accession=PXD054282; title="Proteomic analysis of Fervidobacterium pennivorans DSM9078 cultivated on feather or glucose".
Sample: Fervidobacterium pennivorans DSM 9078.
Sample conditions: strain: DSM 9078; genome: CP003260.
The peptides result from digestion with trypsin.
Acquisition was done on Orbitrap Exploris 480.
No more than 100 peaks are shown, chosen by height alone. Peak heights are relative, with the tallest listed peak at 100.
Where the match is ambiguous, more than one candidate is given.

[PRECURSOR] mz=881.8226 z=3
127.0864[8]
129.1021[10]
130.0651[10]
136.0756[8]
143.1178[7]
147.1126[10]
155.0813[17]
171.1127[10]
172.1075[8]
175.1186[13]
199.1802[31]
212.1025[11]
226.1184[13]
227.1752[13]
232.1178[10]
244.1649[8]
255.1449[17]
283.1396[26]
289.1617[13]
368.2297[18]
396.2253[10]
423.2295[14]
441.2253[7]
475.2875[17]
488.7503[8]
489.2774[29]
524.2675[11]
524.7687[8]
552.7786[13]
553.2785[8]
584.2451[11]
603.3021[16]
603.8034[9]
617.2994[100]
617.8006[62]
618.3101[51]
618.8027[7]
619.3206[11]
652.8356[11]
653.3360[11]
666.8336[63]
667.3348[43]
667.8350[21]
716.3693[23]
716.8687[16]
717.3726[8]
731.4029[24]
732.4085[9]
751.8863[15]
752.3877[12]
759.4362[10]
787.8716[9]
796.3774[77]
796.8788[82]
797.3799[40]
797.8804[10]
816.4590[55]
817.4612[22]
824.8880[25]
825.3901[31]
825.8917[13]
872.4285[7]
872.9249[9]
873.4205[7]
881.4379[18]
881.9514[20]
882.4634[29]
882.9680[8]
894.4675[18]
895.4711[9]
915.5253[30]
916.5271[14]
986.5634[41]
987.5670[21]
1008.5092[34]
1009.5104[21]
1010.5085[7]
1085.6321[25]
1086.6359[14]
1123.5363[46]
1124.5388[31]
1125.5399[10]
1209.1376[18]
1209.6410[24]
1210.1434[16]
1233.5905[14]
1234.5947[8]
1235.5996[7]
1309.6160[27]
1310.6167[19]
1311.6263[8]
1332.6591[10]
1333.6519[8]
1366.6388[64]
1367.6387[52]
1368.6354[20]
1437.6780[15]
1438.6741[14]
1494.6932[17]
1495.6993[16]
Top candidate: IIPPLITGHEMAGEVVAVGNAVTQVK
Match confidence: confident, 99%
Molecular formula: C118H199N31O35S; Theoretical neutral mass: 2642.4466 Da; Mass error: -0.2 ppm; Intensity explained: 18%; Backbone bonds with an ion: 8 of 25; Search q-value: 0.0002; Source protein: Theronine dehydrogenase-like Zn-dependent dehydrogenase (Ferpe_1637, H9UDV2); Location: 67-92; Residues whose order the peaks leave open: P3-V15, N20-V22, T23-V25
Annotation:
mz,ion
129.1021,y1-H2O
147.1126,y1
199.1802,a2
227.1752,b2
475.2875,y4
759.4362,y7
816.4590,y8
817.4612,y8 13C
915.5253,y9
916.5271,y9 13C
986.5634,y10
987.5670,y10 13C
1085.6321,y11
1086.6359,y11 13C
1209.1376,y24++
1209.6410,y24++ 13C
1210.1434,y24++ 13C2